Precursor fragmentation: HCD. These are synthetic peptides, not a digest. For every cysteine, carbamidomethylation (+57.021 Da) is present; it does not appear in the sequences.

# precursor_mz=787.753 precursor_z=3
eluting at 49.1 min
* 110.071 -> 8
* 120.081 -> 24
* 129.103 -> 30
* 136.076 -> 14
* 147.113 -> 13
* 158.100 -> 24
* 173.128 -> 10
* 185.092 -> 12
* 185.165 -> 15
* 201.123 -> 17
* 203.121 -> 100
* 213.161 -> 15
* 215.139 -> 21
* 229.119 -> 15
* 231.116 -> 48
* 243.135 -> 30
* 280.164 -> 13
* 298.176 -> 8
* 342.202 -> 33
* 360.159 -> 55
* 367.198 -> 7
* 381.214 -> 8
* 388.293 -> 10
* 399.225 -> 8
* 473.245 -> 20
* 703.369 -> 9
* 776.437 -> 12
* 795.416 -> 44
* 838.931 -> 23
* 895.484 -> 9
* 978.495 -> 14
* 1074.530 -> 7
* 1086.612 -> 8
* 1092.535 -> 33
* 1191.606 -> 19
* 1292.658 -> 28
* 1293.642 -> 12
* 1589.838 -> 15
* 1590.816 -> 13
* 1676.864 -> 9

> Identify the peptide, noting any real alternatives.
MVELVISPSLTVNSDCLDKLK
Assignment confidence: 0.99

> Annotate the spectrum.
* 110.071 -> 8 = unassigned
* 120.081 -> 24 = unassigned
* 129.103 -> 30 = y1-H2O+
* 136.076 -> 14 = unassigned
* 147.113 -> 13 = y1+
* 158.100 -> 24 = unassigned
* 173.128 -> 10 = int IS-CO
* 185.092 -> 12 = int SP
* 185.165 -> 15 = int LV-CO
* 201.123 -> 17 = int IS
* 203.121 -> 100 = a2+
* 213.161 -> 15 = int LV
* 215.139 -> 21 = int LT
* 229.119 -> 15 = int VE
* 231.116 -> 48 = b2+
* 243.135 -> 30 = int EL
* 280.164 -> 13 = int ISP-H2O
* 298.176 -> 8 = int ISP
* 342.202 -> 33 = int VEL
* 360.159 -> 55 = b3+
* 367.198 -> 7 = unassigned
* 381.214 -> 8 = unassigned
* 388.293 -> 10 = y3+
* 399.225 -> 8 = int PSLT
* 473.245 -> 20 = b4+
* 703.369 -> 9 = y12++
* 776.437 -> 12 = y6+
* 795.416 -> 44 = y14++
* 838.931 -> 23 = y15++
* 895.484 -> 9 = y16++
* 978.495 -> 14 = y8+
* 1074.530 -> 7 = y9-H2O+
* 1086.612 -> 8 = unassigned
* 1092.535 -> 33 = y9+
* 1191.606 -> 19 = y10+
* 1292.658 -> 28 = y11+
* 1293.642 -> 12 = unassigned
* 1589.838 -> 15 = y14+
* 1590.816 -> 13 = unassigned
* 1676.864 -> 9 = y15+